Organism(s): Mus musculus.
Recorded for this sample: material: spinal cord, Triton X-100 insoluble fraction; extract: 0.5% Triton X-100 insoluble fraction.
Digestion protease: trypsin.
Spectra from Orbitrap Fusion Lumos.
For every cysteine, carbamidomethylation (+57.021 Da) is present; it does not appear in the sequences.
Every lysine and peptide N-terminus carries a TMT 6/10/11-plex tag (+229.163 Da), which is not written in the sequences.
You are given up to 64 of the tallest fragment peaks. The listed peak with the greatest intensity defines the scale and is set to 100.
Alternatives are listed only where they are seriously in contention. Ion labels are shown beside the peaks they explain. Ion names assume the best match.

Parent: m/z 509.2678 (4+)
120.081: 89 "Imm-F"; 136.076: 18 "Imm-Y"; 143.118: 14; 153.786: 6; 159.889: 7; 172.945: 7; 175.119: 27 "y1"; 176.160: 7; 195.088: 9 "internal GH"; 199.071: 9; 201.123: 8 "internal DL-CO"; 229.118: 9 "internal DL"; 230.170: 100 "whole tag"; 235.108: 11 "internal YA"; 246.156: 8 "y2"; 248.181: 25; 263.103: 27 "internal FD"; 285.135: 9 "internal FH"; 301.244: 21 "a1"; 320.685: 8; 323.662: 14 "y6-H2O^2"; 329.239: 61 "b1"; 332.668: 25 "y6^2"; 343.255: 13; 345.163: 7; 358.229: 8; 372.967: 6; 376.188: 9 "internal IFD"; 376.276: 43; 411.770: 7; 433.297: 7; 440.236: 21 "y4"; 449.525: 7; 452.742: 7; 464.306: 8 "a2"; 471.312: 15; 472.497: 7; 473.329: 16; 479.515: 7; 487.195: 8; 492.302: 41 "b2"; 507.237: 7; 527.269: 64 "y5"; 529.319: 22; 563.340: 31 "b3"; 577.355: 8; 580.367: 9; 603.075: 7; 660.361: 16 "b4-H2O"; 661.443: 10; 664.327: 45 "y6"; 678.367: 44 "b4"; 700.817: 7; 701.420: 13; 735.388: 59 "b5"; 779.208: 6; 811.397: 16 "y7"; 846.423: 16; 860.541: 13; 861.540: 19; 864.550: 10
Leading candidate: VYADGIFDLFHSGHAR
Probability: 99%
Chemical formula: C91[13C]4H137N24[15N]O25 | Calculated monoisotopic mass: 2033.0322 Da | Mass error: +4.9 ppm | Share of listed intensity explained: 67% | Cleavages seen: 11 of 15 | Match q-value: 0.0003